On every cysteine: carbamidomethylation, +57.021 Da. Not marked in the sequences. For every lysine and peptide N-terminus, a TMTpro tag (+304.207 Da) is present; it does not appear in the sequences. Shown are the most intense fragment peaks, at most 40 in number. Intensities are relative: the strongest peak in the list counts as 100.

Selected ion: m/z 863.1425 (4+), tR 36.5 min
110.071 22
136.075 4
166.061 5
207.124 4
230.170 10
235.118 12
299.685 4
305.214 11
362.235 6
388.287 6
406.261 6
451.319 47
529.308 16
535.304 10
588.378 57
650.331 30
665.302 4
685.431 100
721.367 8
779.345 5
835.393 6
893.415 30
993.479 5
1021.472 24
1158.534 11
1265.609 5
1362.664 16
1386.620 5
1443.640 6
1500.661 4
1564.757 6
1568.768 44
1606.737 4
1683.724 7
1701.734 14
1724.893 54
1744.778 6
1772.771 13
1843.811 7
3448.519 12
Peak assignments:
451.319  y1 +K
588.378  y2 +H
685.431  y3 +P
1606.737  y13
406.261  b1 +T
535.304  b2 +E
650.331  b3 +N[Deamidated]
721.367  b4 +A
893.415  b6 +GD
1021.472  b7 +Q
1158.534  b8 +H
665.302  b11 2+ +GGG
1386.620  b12 +G
1443.640  b13 +G
1500.661  b14 +G
779.345  b15 2+ +G
1701.734  b17 +SG
1772.771  b18 +A
1843.811  b19 +A
1683.724  b17-H2O
993.479  a7
1744.778  a18
207.124  PH-CO internal
235.118  PH internal
110.071  imm. H
136.075  imm. Y
305.214  intact tag
Proposed sequence: TEN[Deamidated]AGDQHGGGGGGGSGAAGGGGGENYDDPHK
Estimated confidence: secure, 99%
Molecular formula: C127[13C]14H211N41[15N]4O56
Precursor mass error: +0.3 ppm
Share of listed intensity explained: 71%
Bonds covered: 18 of 31
From protein: Heterogeneous nuclear ribonucleoprotein L (Hnrnpl, Q8R081)
Protein's organism: Mus musculus
Order not fixed by the main ion series: G5-D6, S16-G17, G20-D29

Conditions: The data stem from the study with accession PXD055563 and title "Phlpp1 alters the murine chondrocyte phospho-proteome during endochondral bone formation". Taxonomy: Mus musculus. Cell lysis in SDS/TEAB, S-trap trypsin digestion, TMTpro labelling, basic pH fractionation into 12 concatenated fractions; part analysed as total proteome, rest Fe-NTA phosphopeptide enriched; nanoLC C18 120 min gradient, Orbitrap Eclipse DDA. Sample details: material: chondrocytes; extract: total protein (unenriched); fraction: 05. Cleavage enzyme: trypsin.